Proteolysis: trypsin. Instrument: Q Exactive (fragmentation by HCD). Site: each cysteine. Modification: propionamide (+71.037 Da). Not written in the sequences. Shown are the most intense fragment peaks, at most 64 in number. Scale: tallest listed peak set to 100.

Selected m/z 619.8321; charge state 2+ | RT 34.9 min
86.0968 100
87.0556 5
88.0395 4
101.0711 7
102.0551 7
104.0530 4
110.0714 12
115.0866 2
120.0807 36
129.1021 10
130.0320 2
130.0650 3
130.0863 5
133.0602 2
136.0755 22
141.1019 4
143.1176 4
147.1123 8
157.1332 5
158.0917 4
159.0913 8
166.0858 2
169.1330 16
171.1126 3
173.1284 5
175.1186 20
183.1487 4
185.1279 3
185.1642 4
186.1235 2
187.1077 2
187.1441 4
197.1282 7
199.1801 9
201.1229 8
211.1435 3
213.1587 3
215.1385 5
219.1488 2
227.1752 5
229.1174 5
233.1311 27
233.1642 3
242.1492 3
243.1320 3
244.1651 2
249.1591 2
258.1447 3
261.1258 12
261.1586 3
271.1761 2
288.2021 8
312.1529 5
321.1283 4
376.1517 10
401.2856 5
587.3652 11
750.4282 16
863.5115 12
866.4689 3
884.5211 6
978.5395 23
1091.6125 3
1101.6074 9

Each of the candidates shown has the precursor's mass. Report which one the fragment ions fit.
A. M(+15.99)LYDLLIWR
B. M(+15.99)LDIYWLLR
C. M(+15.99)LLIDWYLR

It is B, M(+15.99)LDIYWLLR. b and y ions matched to peaks: 5 for A, 10 for B and 5 for C.

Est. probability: 99%
Marked peaks: 86.10 Imm-L/I | 88.04 Imm-D | 104.05 Imm-M | 136.08 Imm-Y | 158.09 y1-NH3 | 159.09 Imm-W | 175.12 y1 | 197.13 b2-CH4SO | 199.18 int LL-CO | 201.12 int LD-CO | 227.18 int LL | 229.12 int LD | 233.13 a2 | 261.13 b2 | 271.18 y2-NH3 | 288.20 y2 | 312.15 b3-CH4SO | 376.15 b3 | 401.29 y3 | 587.37 y4 | 750.43 y5 | 863.51 y6 | 978.54 y7 | 1091.61 y8